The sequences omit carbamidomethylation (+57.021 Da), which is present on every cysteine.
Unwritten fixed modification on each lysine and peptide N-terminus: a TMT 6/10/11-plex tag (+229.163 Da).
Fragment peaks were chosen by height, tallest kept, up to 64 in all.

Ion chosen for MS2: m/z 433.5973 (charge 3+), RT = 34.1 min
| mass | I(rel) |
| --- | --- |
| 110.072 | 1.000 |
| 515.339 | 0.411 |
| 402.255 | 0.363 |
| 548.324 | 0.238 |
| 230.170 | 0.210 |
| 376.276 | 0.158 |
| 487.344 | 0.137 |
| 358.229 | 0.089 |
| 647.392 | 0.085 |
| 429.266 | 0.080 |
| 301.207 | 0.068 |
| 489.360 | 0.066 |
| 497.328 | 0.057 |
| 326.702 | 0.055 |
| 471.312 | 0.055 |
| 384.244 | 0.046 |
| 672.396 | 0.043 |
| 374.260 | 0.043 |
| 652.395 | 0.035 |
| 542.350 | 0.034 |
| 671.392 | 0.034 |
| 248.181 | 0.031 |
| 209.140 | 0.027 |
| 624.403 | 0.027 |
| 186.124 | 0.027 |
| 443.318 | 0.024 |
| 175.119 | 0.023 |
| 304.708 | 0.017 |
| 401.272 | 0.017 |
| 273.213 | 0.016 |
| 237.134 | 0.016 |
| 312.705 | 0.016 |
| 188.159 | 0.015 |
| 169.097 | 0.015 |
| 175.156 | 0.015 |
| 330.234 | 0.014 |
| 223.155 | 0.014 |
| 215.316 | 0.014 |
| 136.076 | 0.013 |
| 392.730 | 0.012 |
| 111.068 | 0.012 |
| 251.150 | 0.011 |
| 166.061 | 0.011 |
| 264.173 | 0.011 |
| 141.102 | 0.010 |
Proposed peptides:
1. ATIHVDGK | 95%
Mods: only the fixed ones | Monoisotopic mass: 1297.7760 Da | Explained intensity: 82% | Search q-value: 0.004 | Observed mass: 1297.770 Da
Matched peaks: {"376.276": "y1 +K", "548.324": "y3 +DG", "647.392": "y4 +V", "392.730": "y5 2+ +H", "301.207": "b1 +A", "402.255": "b2 +T", "515.339": "b3 +I", "652.395": "b4 +H", "326.702": "b4 2+", "384.244": "b2-H2O", "497.328": "b3-H2O", "273.213": "a1", "374.260": "a2", "487.344": "a3", "624.403": "a4", "209.140": "internal HV-CO", "223.155": "internal IH-CO", "237.134": "internal HV", "251.150": "internal IH", "110.072": "imm(H)", "230.170": "whole tag"}

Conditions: The protease used was trypsin.